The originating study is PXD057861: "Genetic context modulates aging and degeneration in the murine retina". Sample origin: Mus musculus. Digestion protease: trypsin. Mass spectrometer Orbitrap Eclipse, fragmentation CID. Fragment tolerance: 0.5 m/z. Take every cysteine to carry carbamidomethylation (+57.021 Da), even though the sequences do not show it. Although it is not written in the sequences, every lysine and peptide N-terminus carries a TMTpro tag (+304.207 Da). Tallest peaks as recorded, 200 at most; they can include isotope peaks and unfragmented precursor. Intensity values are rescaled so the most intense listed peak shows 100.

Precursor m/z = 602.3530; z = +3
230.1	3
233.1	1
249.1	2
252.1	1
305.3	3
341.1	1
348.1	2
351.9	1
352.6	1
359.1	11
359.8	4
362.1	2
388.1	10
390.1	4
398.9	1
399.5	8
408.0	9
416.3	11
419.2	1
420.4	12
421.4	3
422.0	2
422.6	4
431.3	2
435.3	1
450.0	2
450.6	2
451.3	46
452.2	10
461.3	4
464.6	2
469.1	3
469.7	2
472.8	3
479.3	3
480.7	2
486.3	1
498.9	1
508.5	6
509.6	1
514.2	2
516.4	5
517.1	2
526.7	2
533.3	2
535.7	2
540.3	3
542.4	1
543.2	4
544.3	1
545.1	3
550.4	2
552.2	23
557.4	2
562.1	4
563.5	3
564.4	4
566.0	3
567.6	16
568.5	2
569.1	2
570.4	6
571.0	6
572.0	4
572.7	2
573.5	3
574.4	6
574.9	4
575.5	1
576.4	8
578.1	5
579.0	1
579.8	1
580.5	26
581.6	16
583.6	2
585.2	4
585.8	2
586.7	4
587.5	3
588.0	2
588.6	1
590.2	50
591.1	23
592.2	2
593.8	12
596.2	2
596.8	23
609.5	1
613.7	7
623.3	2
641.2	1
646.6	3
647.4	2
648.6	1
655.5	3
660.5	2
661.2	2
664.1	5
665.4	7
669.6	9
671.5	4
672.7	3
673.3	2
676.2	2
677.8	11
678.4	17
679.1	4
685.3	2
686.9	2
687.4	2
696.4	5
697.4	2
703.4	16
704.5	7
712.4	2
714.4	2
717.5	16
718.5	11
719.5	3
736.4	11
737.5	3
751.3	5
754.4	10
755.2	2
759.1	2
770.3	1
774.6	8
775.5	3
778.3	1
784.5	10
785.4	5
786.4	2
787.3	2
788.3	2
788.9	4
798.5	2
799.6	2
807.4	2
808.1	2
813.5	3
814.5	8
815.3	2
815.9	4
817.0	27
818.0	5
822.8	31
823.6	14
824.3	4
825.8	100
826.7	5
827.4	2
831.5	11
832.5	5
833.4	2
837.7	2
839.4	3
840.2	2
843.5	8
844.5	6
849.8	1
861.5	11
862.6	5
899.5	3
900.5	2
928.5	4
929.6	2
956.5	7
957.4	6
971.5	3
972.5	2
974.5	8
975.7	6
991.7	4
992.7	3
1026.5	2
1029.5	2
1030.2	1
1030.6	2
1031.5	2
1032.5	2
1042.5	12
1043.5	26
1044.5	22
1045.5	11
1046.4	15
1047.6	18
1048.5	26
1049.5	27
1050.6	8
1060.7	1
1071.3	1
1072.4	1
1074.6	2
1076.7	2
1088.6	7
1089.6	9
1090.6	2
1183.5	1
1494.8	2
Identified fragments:
451.3,y1
580.5,y2
717.5,y3
831.5,y4
416.3,y4 2+
516.4,y6 2+
552.2,y7 2+
461.3,b2
574.4,b3
703.4,b4
774.6,b5
388.1,b5 2+
861.5,b6
1088.6,b8
677.8,b10 2+
814.5,y4-NH3
843.5,b6-H2O
452.2,y1 iso1
704.5,b4 iso1
775.5,b5 iso1
815.3,y4-NH3 iso1
832.5,y4 iso1
862.6,b6 iso1
Candidate peptides:
  GVIEASINHEK, probability 99%
Mods: only the fixed ones; Theoretical neutral mass: 1804.0340 Da; Error: +1.8 ppm; Explained intensity: 21%; Cleavages seen: 9 of 10; From protein: 26S proteasome non-ATPase regulatory subunit 3 (Psmd3, P14685); Species: Mus musculus; Order not shown by the fragments: G1-V2